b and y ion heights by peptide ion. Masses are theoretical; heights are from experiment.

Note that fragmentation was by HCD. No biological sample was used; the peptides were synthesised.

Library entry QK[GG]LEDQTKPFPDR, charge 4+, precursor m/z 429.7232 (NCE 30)
- 631.320,100 (y5)
- 387.199,51 (y3)
- 175.119,23 (y1)
- 552.278,16 (y9^2+)
- 316.164,9 (y5^2+)
- 673.341,9 (y11^2+)
- 194.103,8 (y3^2+)
- 290.146,8 (y2)
- 534.267,8 (y4)
- 616.799,8 (y10^2+)
- 380.211,6 (y6^2+)
- 759.415,6 (y6)
- 860.462,5 (y7)
- 430.735,4 (y7^2+)
- 371.204,3 (b2)
- 494.764,3 (y8^2+)
- 484.288,2 (b3)
- 728.357,2 (b5)

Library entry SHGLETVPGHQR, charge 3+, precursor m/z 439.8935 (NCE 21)
- 440.236,100 (y3)
- 297.659,55 (y5^2+)
- 594.311,46 (y5)
- 625.294,20 (b6)
- 724.362,9 (b7)
- 225.098,7 (b2)
- 547.291,7 (y10^2+)
- 497.258,5 (y4)
- 220.622,2 (y3^2+)
- 313.151,2 (b6^2+)
- 362.685,2 (b7^2+)
- 411.211,2 (b8^2+)
- 439.722,2 (b9^2+)
- 524.246,2 (b5)
- 395.204,1 (b4)

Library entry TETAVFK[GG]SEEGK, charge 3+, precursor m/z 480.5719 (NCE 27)
- 549.251,100 (y5)
- 231.098,75 (b2)
- 469.733,52 (y7^2+)
- 938.458,41 (y7)
- 519.267,38 (y8^2+)
- 605.309,38 (y10^2+)
- 204.134,34 (y2)
- 791.389,32 (y6)
- 396.198,19 (y6^2+)
- 333.177,16 (y3)
- 403.182,16 (b4)
- 462.219,16 (y4)
- 1037.526,16 (y8)
- 502.251,13 (b5)
- 554.785,12 (y9^2+)
- 332.145,11 (b3)
- 147.113,7 (y1)
- 649.319,4 (b6)
- 669.830,3 (y11^2+)
- 1108.563,2 (y9)
- 275.129,1 (y5^2+)

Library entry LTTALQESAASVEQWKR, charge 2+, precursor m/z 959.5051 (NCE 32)
- 1161.601,100 (y10)
- 1290.644,89 (y11)
- 1418.702,80 (y12)
- 1003.532,59 (y8)
- 387.224,55 (b4)
- 932.495,54 (y7)
- 175.119,35 (y1)
- 1074.569,35 (y9)
- 746.394,31 (y5)
- 1531.786,30 (y13)
- 617.352,28 (y4)
- 845.463,23 (y6)
- 500.308,21 (b5)
- 303.214,17 (y2)
- 489.293,17 (y3)
- 215.139,14 (b2)
- 766.397,13 (y13^2+)
- 801.915,13 (y14^2+)
- 316.187,11 (b3)
- 757.409,11 (b7)
- 852.439,10 (y15^2+)
- 628.366,8 (b6)
- 1602.823,8 (y14)
- 844.441,7 (b8)
- 902.963,7 (y16^2+)
- 915.478,7 (b9)
- 709.855,6 (y12^2+)
- 986.515,6 (b10)

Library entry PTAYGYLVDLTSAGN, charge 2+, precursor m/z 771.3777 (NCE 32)
- 133.061,100 (y1)
- 190.082,85 (y2)
- 980.472,73 (b9)
- 653.293,59 (b6)
- 766.377,52 (b7)
- 348.151,50 (y4)
- 261.119,34 (y3)
- 433.208,33 (b4)
- 865.445,33 (b8)
- 449.199,27 (y5)
- 270.145,22 (b3)
- 490.230,18 (b5)
- 199.108,17 (b2)
- 677.310,8 (y7)
- 562.283,7 (y6)

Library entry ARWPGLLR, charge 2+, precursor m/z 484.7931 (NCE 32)
- 555.361,100 (y5)
- 175.119,78 (y1)
- 741.441,69 (y6)
- 681.383,51 (b6)
- 228.146,33 (b2)
- 794.467,31 (b7)
- 568.299,18 (b5)
- 458.309,11 (y4)
- 414.225,10 (b3)
- 288.203,7 (y2)
- 371.224,7 (y6^2+)
- 449.275,7 (y7^2+)
- 278.184,6 (y5^2+)
- 401.287,4 (y3)
- 341.195,2 (b6^2+)
- 284.653,1 (b5^2+)